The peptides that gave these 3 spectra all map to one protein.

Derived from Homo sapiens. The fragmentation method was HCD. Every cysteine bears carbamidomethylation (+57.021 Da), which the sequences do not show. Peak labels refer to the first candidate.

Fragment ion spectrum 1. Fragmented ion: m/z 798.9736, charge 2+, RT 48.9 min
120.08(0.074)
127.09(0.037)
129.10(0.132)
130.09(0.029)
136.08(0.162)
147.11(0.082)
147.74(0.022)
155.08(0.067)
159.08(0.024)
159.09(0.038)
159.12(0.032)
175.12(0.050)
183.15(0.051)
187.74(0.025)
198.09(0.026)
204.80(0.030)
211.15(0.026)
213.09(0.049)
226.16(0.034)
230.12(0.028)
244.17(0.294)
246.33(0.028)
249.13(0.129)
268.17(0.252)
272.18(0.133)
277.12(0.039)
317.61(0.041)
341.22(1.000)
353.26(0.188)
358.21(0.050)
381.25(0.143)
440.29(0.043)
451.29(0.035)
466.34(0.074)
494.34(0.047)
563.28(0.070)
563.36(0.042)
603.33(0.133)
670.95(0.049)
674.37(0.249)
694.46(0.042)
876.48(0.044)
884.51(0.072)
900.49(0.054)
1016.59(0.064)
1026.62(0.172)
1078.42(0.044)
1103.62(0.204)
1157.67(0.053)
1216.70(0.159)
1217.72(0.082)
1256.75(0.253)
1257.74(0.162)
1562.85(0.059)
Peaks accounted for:
- 147.11: y1 +K
- 244.17: y2 +P
- 341.22: y3 +P
- 440.29: y4 +V
- 1016.59: y9
- 1103.62: y10 +S
- 1216.70: y11 +I
- 155.08: b2 +GP
- 268.17: b3 +L
- 381.25: b4 +L
- 494.34: b5 +I
- 694.46: b7 +SL
- 1157.67: b11
- 129.10: y1-H2O
- 130.09: y1-NH3
- 226.16: y2-H2O
- 563.36: b6-H2O
- 127.09: a2
- 353.26: a4
- 466.34: a5
- 183.15: int(PL-CO)
- 211.15: int(PL)
- 136.08: Imm-Y
What it could be: {"GPLLISLKDGYVPPK": "99%"}

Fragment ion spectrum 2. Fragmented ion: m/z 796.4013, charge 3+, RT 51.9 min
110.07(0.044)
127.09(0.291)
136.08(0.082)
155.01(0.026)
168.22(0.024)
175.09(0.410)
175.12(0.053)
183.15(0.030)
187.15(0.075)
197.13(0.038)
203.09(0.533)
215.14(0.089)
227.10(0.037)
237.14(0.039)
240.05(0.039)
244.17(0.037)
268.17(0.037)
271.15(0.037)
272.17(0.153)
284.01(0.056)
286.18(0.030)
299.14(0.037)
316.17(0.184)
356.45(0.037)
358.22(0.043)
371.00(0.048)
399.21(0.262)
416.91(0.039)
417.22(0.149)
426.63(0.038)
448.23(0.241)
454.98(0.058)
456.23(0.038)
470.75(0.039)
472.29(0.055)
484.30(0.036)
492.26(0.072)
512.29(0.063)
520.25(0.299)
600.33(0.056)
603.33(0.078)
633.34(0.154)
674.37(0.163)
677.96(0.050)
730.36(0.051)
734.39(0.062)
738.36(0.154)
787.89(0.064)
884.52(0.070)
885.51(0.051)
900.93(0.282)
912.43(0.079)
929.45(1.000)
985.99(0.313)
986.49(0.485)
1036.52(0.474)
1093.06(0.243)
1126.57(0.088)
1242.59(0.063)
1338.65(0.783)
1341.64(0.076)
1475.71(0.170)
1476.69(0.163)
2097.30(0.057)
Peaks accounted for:
- 175.12: y1 +R
- 448.23: y3 +WS
- 912.43: y7
- 1126.57: y9 +TI
- 1338.65: y11 +PD
- 1475.71: y12 +H
- 738.36: y12++
- 787.89: y13++ +V
- 900.93: y15++ +PE
- 929.45: y16++ +G
- 985.99: y17++ +L
- 1036.52: y18++ +T
- 1093.06: y19++ +L
- 203.09: b2 +AM
- 316.17: b3 +L
- 417.22: b4 +T
- 399.21: b4-H2O
- 512.29: b5-H2O
- 175.09: a2
- 187.15: int(LT-CO)
- 197.13: int(LT-H2O)
- 215.14: int(LT)
- 227.10: int(PE)
- 237.14: int(VH)
- 268.17: int(LGP)
- 110.07: Imm-H
- 136.08: Imm-Y
- 986.49: y17++ 13C
What it could be: {"AMLTLGPEVHPDTIYSVDWSR": "99%"}

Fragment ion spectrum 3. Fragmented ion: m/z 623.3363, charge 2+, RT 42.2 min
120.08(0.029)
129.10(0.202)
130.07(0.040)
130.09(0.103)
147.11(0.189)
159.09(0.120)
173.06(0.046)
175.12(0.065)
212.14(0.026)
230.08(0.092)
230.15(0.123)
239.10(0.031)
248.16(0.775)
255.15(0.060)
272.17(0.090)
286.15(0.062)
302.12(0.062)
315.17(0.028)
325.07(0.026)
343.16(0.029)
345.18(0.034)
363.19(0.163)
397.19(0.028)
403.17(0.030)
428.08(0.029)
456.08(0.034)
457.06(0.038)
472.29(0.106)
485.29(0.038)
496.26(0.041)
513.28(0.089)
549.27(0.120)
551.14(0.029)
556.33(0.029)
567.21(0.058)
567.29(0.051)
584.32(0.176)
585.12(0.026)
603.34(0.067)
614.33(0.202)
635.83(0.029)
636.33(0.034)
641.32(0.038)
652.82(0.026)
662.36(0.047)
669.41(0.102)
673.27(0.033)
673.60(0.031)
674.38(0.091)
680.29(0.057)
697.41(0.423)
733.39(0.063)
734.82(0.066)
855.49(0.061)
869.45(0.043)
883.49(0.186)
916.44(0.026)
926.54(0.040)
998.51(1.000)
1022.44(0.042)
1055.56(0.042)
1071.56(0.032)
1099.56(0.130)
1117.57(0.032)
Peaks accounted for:
- 147.11: y1 +K
- 248.16: y2 +T
- 363.19: y3 +D
- 549.27: y4 +W
- 662.36: y5 +L
- 733.39: y6 +A
- 286.15: b2 +ER
- 513.28: b4 +QV
- 584.32: b5 +A
- 697.41: b6 +L
- 883.49: b7 +W
- 998.51: b8 +D
- 1099.56: b9 +T
- 129.10: y1-H2O
- 130.09: y1-NH3
- 230.15: y2-H2O
- 345.18: y3-H2O
- 397.19: b3-NH3
- 496.26: b4-NH3
- 567.29: b5-NH3
- 485.29: a4
- 556.33: a5
- 669.41: a6
- 855.49: a7
- 1071.56: a9
- 614.33: precursor-H2O++
- 302.12: int(WD)
- 403.17: int(WDT)
- 159.09: Imm-W
What it could be: {"ERQVALWDTK": "95%"}

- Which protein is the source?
  Coronin-1A (CORO1A, P31146).

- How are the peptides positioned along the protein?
  AMLTLGPEVHPDTIYSVDWSR (166-186), ERQVALWDTK (244-253), GPLLISLKDGYVPPK (386-400).

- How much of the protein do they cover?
  46 of 461 residues; coverage 10%.